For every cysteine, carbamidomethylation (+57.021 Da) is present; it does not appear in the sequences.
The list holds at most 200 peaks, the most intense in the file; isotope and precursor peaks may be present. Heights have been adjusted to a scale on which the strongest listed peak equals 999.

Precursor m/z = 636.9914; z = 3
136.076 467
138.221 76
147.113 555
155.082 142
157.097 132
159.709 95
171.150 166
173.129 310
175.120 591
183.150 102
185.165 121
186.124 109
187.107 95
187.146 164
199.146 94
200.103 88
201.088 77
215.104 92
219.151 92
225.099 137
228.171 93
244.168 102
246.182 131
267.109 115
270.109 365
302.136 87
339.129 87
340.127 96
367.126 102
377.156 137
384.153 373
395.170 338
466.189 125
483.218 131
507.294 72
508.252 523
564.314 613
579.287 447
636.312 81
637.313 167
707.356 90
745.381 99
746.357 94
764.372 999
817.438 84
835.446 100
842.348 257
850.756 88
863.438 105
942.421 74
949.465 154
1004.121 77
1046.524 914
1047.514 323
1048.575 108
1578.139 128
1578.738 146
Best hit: HEQLAQGVPGDNVGFNVK
How sure: 99%
Mods: none
Monoisotopic mass: 1907.9490 Da
Matched intensity: 57%
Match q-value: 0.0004
Protein match: Elongation factor 1-alpha (TEF, Q09069)
Location: 295-312
Protein's organism: Sordaria macrospora
Observed mass: 1907.952 Da
Order taken from the database: H1-E2, G10-V13, F15-N16
Labelled peaks: 147.113 [y1] | 155.082 [PG internal] | 157.097 [GV internal] | 200.103 [AQ internal] | 228.171 [y2-H2O] | 246.182 [y2] | 267.109 [b2] | 270.109 [PGD internal] | 377.156 [b3-H2O] | 384.153 [PGDN internal] | 395.170 [b3] | 483.218 [PGDNV internal] | 507.294 [y4] | 508.252 [b4] | 564.314 [y5] | 579.287 [b5] | 707.356 [b6] | 746.357 [b7-H2O] | 764.372 [b7] | 835.446 [a8] | 863.438 [b8] | 949.465 [y9] | 1046.524 [y10]

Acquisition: Derived from Sordaria macrospora. Proximity labeling (BioID) with a smaller miniTurboID biotin ligase was tested in the filamentous fungus Sordaria macrospora, using the STRIPAK interactor SCI1 as bait. Strains expressing SCI1-TurboID, SCI1-miniTurboID (complementing a sci1 deletion) or free TurboID (control) were grown in three biological replicates, and biotinylated proteins were enriched and identified by label-free LC-MS. enzyme=trypsin. The peptides were measured on Q Exactive HF. Fragments with a clear isotope pattern were recalculated as singly charged ions.